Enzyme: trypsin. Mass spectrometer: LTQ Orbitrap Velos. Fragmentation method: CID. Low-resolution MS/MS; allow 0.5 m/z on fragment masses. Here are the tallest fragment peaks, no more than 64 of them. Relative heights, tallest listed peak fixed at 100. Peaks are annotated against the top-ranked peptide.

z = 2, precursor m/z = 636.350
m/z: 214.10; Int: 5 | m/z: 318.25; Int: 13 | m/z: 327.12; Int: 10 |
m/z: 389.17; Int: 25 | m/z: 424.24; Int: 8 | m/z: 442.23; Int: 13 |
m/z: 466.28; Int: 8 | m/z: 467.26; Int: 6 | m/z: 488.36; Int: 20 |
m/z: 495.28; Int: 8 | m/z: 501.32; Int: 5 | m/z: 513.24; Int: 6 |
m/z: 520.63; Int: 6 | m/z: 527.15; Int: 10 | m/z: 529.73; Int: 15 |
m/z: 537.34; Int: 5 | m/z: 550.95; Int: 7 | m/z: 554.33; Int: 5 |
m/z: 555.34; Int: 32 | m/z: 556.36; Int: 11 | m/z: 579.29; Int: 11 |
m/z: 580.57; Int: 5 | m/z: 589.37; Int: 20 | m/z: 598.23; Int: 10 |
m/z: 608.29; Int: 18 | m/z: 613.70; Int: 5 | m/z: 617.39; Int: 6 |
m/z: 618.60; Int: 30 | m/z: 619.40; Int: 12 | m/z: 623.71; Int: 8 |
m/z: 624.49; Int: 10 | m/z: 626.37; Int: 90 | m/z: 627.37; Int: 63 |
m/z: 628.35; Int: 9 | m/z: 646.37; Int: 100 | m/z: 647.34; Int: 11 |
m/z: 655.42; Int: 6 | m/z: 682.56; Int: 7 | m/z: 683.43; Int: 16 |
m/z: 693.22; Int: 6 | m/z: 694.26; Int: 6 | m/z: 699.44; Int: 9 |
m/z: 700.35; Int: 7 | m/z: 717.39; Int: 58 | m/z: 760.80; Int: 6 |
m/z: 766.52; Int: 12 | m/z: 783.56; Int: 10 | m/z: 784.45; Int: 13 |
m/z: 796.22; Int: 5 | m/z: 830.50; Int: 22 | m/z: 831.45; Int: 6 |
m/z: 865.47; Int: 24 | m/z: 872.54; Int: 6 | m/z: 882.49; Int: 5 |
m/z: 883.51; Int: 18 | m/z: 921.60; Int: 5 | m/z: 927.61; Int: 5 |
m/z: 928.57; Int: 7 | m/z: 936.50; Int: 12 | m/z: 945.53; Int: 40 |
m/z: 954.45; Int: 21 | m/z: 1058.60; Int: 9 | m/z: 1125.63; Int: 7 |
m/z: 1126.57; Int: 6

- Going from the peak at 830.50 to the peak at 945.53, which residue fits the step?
  Spacing 115.03 -> aspartate (D), residue mass 115.03.

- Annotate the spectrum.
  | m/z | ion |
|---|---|
| 318.25 | y3 |
| 389.17 | y4 |
| 488.36 | y5 |
| 589.37 | y6 |
| 646.37 | y7 |
| 717.39 | y8 |
| 830.50 | y9 |
| 945.53 | y10 |
| 1058.60 | y11 |
| 529.73 | y11 2+ |
| 579.29 | y12 2+ |
| 214.10 | b3 |
| 327.12 | b4 |
| 442.23 | b5 |
| 555.34 | b6 |
| 626.37 | b7 |
| 683.43 | b8 |
| 784.45 | b9 |
| 883.51 | b10 |
| 954.45 | b11 |
| 1125.63 | b13 |
| 699.44 | y8-H2O |
| 927.61 | y10-H2O |
| 928.57 | y10-NH3 |
| 424.24 | b5-H2O |
| 537.34 | b6-H2O |
| 766.52 | b9-H2O |
| 865.47 | b10-H2O |
| 936.50 | b11-H2O |
| 655.42 | a8 |
| 608.29 | b7-H2O or y13 2+ |
| 556.36 | b6 iso1 |
| 647.34 | y7 iso1 |
| 831.45 | y9 iso1 |
| 1126.57 | b13 iso1 |

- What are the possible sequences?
  GGVIDLAGTVAGNK
Estimated probability: 0.99

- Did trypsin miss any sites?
  There are none.

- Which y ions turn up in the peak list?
  y3, y4, y5, y6, y7, y8, y9, y10, y11 and y12.

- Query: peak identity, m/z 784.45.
  m/z 784.45 = b9; the first 9 residues (GGVIDLAGT), charge 1+.

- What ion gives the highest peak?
  What appears at m/z 646.37 is y7, namely the last 7 residues (GTVAGNK), charge 1+.